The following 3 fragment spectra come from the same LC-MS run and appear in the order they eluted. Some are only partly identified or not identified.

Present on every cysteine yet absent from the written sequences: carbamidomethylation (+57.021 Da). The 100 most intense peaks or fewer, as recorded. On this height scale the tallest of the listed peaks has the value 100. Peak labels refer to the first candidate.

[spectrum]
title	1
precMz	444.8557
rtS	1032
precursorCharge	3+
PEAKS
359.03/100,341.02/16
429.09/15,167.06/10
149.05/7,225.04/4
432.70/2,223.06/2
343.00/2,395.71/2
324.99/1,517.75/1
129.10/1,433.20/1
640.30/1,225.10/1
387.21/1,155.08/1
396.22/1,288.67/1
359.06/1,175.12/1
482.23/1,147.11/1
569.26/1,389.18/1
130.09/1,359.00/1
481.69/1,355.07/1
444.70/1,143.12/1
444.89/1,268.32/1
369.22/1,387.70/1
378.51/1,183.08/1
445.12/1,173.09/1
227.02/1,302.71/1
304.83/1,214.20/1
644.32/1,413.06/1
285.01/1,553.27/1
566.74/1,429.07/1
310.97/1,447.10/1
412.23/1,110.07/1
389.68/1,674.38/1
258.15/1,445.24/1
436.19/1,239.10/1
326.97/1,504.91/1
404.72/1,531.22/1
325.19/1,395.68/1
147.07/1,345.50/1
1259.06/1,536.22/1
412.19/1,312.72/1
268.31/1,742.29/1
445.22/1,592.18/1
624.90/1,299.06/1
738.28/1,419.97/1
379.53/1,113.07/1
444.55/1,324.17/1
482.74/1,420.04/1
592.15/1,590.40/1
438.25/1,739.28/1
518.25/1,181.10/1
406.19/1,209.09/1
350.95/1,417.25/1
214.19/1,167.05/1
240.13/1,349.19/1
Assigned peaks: y1 +R at 175.12 | y8²⁺ at 481.69 | y9²⁺ +V at 531.22 | y10²⁺ +A at 566.74 | y5-H2O at 569.26 | y6-H2O at 640.30 | y7-H2O²⁺ at 389.18 | y8-H3PO4²⁺ at 432.70 | y9-H3PO4²⁺ at 482.23 | y10-H3PO4²⁺ at 517.75 | y11-H3PO4²⁺ at 553.27 | b2-H2O at 183.08 | a2 at 173.09 | p-H3PO4³⁺ at 412.19 | immonium H at 110.07 | y7-H2O²⁺ M+1 at 389.68 | y8-H3PO4²⁺ M+1 at 433.20 | y9-H3PO4²⁺ M+1 at 482.74 | y10-H3PO4²⁺ M+1 at 518.25
Peptide call: EAAVS[+79.9663]HAGSMHR (prob. 40%); EAAVSHAGS[+79.9663]MHR (prob. 20%); another sequence or form (prob. 40%)
The peaks do not settle the modification site.

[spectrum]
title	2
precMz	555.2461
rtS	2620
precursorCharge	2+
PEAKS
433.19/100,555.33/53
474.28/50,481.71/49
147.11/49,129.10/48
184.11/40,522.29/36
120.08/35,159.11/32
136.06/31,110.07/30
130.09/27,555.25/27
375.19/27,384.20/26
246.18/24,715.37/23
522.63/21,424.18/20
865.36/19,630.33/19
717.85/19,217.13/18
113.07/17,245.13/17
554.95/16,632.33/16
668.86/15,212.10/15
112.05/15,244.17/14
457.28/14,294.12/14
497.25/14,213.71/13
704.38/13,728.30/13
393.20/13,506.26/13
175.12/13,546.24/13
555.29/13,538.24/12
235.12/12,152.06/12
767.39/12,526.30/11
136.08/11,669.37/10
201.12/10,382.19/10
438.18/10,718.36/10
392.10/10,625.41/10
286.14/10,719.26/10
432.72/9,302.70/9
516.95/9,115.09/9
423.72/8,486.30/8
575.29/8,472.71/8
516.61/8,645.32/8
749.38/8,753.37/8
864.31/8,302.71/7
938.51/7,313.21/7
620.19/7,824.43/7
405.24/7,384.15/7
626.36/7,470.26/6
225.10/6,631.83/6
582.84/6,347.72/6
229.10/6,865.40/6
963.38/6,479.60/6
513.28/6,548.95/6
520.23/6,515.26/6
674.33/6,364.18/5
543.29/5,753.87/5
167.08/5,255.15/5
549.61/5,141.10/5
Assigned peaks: y1 +K at 147.11 | y2 +V at 246.18 | y4 +PM at 474.28 | y6 +SS[+79.9663] at 728.30 | y7 +H at 865.36 | y7²⁺ at 433.19 | y8²⁺ +P at 481.71 | b2 +FP at 245.13 | b3 +H at 382.19 | b7 at 864.31 | b8 +V at 963.38 | y1-H2O at 129.10 | y1-NH3 at 130.09 | y5-H3PO4 at 543.29 | y6-H3PO4 at 630.33 | y7-H3PO4 at 767.39 | y7-H3PO4²⁺ at 384.20 | y7-H2O²⁺ at 424.18 | y8-H3PO4²⁺ at 432.72 | y8-H2O²⁺ at 472.71 | b3-H2O at 364.18 | b5-H3PO4 at 538.24 | b8-H3PO4 at 865.40 | a2 at 217.13 | p-H3PO4²⁺ at 506.26 | p-H2O²⁺ at 546.24 | p²⁺ at 555.25 | HS internal at 225.10 | PM internal at 229.10 | PH internal at 235.12 | HSS[+79.9663] internal at 392.10 | immonium H at 110.07 | immonium F at 120.08
Peptide call: FPHSS[+79.9663]PMVK (prob. 90%); FPHS[+79.9663]SPMVK (prob. 10%)
The peaks do not settle the modification site.
Modifications: phosphorylation on S5 | Precursor error: -0.0 ppm | Source protein: Diacylglycerol kinase beta (DGKB, Q9Y6T7) | Location: 91-99 | Organism: Homo sapiens

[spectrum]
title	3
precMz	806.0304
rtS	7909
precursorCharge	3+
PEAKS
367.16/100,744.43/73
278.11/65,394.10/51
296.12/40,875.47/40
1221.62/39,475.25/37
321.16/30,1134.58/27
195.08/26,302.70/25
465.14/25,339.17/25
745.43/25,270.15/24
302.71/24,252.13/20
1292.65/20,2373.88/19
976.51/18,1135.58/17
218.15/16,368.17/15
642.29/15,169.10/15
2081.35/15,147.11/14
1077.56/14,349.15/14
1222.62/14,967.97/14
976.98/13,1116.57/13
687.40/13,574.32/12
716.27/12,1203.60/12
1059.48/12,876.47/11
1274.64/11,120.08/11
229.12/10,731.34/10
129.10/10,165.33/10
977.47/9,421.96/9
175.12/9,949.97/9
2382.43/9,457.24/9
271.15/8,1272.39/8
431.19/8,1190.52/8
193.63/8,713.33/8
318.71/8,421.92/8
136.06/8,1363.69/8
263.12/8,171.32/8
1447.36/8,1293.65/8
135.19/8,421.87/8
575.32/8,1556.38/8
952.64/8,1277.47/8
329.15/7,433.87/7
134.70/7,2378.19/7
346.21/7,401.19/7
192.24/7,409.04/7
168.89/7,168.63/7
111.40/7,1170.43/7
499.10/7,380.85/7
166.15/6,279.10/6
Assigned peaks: y1 +K at 147.11 | y2 +A at 218.15 | y3 +Q at 346.21 | y4 +E at 475.25 | y5 +V at 574.32 | y6 +L at 687.40 | y7 +G at 744.43 | y8 +M at 875.47 | y9 +T at 976.51 | y10 +T at 1077.56 | y11 +G at 1134.58 | y12 +S at 1221.62 | y13 +A at 1292.65 | y14 +A at 1363.69 | b3 +[-17.0265]-QT[+79.9663]T at 394.10 | b4 +A at 465.14 | y1-H2O at 129.10 | y4-H2O at 457.24 | y11-H2O at 1116.57 | y12-H2O at 1203.60 | y13-H2O at 1274.64 | y20-NH3²⁺ at 967.97 | b2-H3PO4 at 195.08 | b3-H3PO4 at 296.12 | b4-H3PO4 at 367.16 | b7-H2O at 716.27 | AP internal at 169.10 | VE internal at 229.12 | TAP-H2O internal at 252.13 | TAP internal at 270.15 | EQA internal at 329.15 | PATM internal at 401.19 | TAP internal M+1 at 271.15 | b4-H3PO4 M+1 at 368.17 | y5 M+1 at 575.32 | y7 M+1 at 745.43 | y8 M+1 at 876.47 | y11 M+1 at 1135.58 | y12 M+1 at 1222.62 | y13 M+1 at 1293.65
Peptide call: [-17.0265]-QT[+79.9663]TAPATMSTAASGTTMGLVEQAK (prob. 85%); [-17.0265]-QTT[+79.9663]APATMSTAASGTTMGLVEQAK (prob. 15%)
The peaks do not settle the modification site.
Modifications: cyclisation to pyroglutamate on the N-terminus and phosphorylation on T2 | Precursor error: -0.2 ppm | Source protein: Calcium/calmodulin-dependent protein kinase type II subunit beta (CAMK2B, Q13554) | Location: 319-342 | Organism: Homo sapiens

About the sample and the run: The sample originates from Homo sapiens. Conditions of this sample: material: brain tissue, hippocampal formation; clinical group: Alzheimer's disease (Braak stage III-IV); extract: Fe(III)-IMAC phosphopeptide enrichment. Digestion enzyme: trypsin. The spectra come from Q Exactive HF, and fragmentation was by HCD.